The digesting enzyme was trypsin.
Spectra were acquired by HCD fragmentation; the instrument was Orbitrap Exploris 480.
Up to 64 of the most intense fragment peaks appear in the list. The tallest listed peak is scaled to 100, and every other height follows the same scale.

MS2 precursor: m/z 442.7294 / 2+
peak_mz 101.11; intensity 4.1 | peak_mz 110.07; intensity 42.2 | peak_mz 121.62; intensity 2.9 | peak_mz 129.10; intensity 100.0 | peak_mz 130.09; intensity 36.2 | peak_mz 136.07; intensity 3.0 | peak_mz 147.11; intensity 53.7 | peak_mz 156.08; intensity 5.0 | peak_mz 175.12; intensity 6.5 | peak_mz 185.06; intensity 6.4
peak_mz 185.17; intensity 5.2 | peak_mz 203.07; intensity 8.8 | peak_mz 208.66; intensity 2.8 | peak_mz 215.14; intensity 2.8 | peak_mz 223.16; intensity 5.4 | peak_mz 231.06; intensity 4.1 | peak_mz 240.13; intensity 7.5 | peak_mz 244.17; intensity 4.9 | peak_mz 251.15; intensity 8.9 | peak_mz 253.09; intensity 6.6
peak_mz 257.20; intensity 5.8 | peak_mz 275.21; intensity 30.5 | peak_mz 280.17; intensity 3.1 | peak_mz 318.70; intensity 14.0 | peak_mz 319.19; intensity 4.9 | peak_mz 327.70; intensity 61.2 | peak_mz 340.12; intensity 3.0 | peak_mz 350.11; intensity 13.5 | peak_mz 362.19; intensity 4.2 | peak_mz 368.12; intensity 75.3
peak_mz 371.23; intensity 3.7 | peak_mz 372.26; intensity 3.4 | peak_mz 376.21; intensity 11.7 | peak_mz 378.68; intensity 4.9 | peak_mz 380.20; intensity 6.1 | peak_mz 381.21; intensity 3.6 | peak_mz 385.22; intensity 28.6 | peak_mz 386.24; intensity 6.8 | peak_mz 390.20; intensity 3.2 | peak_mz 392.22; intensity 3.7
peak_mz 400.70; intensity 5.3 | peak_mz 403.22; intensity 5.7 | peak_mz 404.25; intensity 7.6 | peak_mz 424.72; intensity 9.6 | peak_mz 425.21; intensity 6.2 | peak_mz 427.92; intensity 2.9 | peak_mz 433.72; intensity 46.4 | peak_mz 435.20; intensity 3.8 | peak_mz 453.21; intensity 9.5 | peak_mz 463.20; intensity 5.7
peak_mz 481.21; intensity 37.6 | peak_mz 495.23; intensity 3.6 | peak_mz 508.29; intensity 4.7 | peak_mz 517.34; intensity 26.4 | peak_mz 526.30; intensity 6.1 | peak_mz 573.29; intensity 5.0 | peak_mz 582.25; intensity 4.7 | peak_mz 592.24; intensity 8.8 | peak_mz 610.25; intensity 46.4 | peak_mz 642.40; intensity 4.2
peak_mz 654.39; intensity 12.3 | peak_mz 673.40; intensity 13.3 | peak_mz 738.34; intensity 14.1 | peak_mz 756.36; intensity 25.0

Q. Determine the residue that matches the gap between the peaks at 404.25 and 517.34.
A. Observed 113.09, residue mass 113.08, matched to leucine or isoleucine (L/I).

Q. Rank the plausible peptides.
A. DDHLEKK
Probability correct: 99%
Other candidates: none

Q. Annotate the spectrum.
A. 101.11 (K immonium), 110.07 (H immonium), 129.10 (y1-18), 130.09 (y1-17), 147.11 (y1), 203.07 (a2), 223.16 (int(HL-28)), 231.06 (b2), 251.15 (int(HL)), 253.09 (int(DH)), 257.20 (y2-18), 275.21 (y2), 318.70 (y5-18^2), 327.70 (y5^2), 340.12 (a3), 350.11 (b3-18), 362.19 (int(HLE-18)), 368.12 (b3), 371.23 (int(LEK)), 376.21 (y6-18^2), 380.20 (int(HLE)), 385.22 (y6^2), 386.24 (y3-18), 404.25 (y3), 433.72 (p-18^2), 463.20 (b4-18), 481.21 (b4), 508.29 (int(HLEK)), 517.34 (y4), 582.25 (a5), 592.24 (b5-18), 610.25 (b5), 654.39 (y5), 738.34 (b6)

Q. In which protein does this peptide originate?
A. Small ribosomal subunit protein uS19 (rpsS, A0A4P6I3I0, Solidesulfovibrio carbinolicus), residues 12 to 18.

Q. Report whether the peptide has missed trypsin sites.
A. After K6; 1 in total.